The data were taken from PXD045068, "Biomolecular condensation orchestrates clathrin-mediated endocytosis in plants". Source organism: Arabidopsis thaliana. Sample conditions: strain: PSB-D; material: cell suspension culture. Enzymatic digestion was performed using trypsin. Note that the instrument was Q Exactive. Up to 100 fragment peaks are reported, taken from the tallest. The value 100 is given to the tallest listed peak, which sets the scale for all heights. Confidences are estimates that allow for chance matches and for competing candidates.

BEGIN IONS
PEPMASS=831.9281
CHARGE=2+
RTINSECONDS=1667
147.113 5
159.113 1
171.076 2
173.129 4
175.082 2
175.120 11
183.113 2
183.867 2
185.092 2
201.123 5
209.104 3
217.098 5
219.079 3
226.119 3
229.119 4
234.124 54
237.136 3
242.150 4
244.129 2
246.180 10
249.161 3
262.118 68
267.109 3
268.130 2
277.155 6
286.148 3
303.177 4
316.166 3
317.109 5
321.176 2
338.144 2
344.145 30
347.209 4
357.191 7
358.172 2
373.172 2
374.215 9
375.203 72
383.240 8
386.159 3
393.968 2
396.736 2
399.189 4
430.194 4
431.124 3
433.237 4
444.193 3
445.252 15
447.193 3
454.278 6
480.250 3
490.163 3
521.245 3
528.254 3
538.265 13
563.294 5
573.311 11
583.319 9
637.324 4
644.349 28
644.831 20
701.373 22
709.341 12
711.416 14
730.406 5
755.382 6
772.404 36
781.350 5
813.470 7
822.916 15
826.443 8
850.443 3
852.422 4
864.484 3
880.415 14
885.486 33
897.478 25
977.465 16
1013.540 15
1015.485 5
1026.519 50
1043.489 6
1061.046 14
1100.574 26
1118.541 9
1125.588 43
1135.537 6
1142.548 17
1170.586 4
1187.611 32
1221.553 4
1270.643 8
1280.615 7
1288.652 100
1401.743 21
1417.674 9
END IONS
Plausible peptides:
- NFIYVEADKEAHVK [0.99]
Elemental formula: C76H115N19O23; Monoisotopic mass: 1661.8413 Da; Precursor error: +0.2 ppm; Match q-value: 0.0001; Protein: Putative transcription elongation factor SPT5 homolog 1 (At4g08350, Q9STN3); Protein's organism: Arabidopsis thaliana; Measured neutral mass: 1661.842 Da; Residues whose order the peaks leave open: N1-F2
Peak assignments: y1 at 147.113, y2 at 246.180, y3 at 383.240, y4 at 454.278, y5 at 583.319, y6 at 711.416, y7 at 826.443, y8 at 897.478, y9 at 1026.519, y10 at 1125.588, y10^2 at 563.294, y11 at 1288.652, y11^2 at 644.831, y12 at 1401.743, y12^2 at 701.373, b2 at 262.118, b3 at 375.203, b4 at 538.265, b11 at 1280.615, b12 at 1417.674, b12^2 at 709.341, y11-18 at 1270.643, b3-18 at 357.191, b3-17 at 358.172, a2 at 234.124, a3 at 347.209, precursor-18^2 at 822.916, internal VE-28 at 201.123, internal AH at 209.104, internal VE at 229.119, internal HV at 237.136, internal DK at 244.129, internal IY-28 at 249.161, internal IY at 277.155, internal EAH at 338.144, internal DKE at 373.172